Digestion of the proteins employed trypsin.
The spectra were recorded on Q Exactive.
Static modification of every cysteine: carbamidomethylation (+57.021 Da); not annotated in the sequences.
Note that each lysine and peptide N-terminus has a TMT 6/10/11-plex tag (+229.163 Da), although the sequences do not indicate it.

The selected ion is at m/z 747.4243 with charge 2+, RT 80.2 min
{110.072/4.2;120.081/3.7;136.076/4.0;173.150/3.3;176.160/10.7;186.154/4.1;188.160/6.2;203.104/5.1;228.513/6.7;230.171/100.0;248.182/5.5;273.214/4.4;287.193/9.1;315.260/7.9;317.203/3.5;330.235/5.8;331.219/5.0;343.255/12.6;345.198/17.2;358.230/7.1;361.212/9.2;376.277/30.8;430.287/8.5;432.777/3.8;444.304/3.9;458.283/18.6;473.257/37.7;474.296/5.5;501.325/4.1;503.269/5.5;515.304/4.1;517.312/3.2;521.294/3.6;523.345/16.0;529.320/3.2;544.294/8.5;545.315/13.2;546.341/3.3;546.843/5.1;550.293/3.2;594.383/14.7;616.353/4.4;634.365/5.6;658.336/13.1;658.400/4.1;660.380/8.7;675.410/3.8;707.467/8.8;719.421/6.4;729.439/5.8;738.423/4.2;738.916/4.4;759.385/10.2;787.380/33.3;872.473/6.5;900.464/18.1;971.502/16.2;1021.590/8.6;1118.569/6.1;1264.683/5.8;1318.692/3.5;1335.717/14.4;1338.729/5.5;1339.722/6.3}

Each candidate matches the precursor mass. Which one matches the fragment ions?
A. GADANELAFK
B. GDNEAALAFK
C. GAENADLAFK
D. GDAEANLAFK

A, that is, GADANELAFK.

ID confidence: 99%
Annotation: 376.277 [y1]; 523.345 [y2]; 594.383 [y3]; 707.467 [y4]; 1021.590 [y7]; 287.193 [b1]; 358.230 [b2]; 473.257 [b3]; 544.294 [b4]; 658.336 [b5]; 787.380 [b6]; 900.464 [b7]; 971.502 [b8]; 1118.569 [b9]; 330.235 [a2]; 759.385 [a6]; 872.473 [a7]; 738.423 [precursor-H2O^2+]; 738.916 [precursor-NH3^2+]; 120.081 [imm. F]; 230.171 [tag ion]